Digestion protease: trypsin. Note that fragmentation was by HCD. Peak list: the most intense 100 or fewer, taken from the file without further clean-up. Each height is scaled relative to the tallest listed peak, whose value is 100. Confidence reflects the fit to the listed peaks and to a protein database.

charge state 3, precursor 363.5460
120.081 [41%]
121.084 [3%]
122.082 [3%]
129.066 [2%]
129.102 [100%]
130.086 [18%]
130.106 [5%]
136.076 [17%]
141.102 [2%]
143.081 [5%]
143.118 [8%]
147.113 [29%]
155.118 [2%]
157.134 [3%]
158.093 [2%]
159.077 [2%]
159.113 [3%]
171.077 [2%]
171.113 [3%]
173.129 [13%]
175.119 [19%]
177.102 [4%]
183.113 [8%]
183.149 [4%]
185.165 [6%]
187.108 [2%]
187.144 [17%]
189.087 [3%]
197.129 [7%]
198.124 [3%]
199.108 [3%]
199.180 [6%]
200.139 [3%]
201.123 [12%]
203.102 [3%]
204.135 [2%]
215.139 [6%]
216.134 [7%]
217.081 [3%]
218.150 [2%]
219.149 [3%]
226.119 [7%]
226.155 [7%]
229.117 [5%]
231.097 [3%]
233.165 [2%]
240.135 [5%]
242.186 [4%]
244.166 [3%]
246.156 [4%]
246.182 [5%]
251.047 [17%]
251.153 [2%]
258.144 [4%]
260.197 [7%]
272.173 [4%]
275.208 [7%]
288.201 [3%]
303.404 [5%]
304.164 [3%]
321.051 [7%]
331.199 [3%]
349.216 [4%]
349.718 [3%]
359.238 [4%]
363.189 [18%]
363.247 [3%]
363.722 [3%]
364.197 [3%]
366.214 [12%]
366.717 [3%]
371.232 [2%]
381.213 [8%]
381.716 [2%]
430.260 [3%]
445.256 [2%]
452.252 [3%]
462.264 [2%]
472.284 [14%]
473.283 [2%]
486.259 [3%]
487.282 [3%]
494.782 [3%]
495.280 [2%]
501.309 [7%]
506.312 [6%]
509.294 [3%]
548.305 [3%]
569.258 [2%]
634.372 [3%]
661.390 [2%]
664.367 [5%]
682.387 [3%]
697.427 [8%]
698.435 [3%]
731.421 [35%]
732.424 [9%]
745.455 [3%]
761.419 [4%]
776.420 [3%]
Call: AASKPQFLAR
Assignment confidence: 0.99
Other possibilities: -
Formula: C49H81N15O13; Theoretical neutral mass: 1087.6138 Da; Error: +2.1 ppm; Backbone bonds with an ion: 9 of 9; Measured neutral mass: 1087.616 Da
Peak identities:
120.081 imm. F
121.084 imm. F M+1
143.081 b2
158.093 y1-NH3
175.119 y1
246.156 y2
359.238 y3
366.214 y6++
366.717 y6++ M+1
430.260 y7++
506.312 y4
509.294 y9++
634.372 y5
731.421 y6
732.424 y6 M+1